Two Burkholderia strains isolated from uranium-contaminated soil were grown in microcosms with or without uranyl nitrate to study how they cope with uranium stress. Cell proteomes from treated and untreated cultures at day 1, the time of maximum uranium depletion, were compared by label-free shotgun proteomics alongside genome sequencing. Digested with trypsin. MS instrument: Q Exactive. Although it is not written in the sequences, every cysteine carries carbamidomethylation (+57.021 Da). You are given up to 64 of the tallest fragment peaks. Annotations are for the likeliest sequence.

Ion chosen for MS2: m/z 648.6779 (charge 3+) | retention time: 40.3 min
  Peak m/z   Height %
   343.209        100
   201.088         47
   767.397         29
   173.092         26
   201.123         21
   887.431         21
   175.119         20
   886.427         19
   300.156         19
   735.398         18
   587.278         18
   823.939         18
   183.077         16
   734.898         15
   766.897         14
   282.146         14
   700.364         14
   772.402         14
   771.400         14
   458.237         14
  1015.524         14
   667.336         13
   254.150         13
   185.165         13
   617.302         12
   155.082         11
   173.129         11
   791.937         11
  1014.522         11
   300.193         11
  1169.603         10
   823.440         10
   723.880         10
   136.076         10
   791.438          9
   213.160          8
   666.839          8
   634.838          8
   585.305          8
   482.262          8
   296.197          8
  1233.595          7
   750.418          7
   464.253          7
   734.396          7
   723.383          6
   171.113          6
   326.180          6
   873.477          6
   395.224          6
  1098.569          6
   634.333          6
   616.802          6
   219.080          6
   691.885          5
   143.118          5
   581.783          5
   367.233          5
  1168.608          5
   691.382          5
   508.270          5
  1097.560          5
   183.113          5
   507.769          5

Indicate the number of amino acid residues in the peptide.
18 residues long.

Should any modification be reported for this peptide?
Yes, it carries oxidation on M9.

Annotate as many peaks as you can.
343.21: y3
201.09: b2
173.09: a2
201.12: internal LS
887.43: y8 isotope
175.12: y1
886.43: y8
300.16: b3
587.28: y5
183.08: b2-H2O
282.15: b3-H2O
700.36: y6
772.40: y7 isotope
771.40: y7
458.24: y4
1015.52: y9 isotope
185.17: internal VL-CO
173.13: internal LS-CO
1014.52: y9
300.19: internal VLS
213.16: internal VL
482.26: b5-H2O
171.11: internal AV
326.18: y3-NH3
1098.57: y10-CH4SO isotope
616.80: y11^2+
219.08: internal AM(+15.99)
143.12: internal AV-CO
508.27: y9^2+ isotope
1097.56: y10-CH4SO
183.11: internal LS-H2O
507.77: y9^2+

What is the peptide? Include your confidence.
EAVLSLVAM(+15.99)KDALEDPAR (high, 99%)

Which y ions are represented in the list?
y1, y3, y4, y5, y6, y7, y8, y9 and y11.

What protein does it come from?
Dihydrolipoyllysine-residue succinyltransferase component of 2-oxoglutarate dehydrogenase complex (sucB, A0AA88Z4V1, Burkholderia cepacia), residues 403 to 420 (shared; other genes: 12).

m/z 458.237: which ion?
Ion: y4. m/z: 458.237. Corresponds to the last 4 residues (DPAR), charge 1+.

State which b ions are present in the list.
b2 and b3.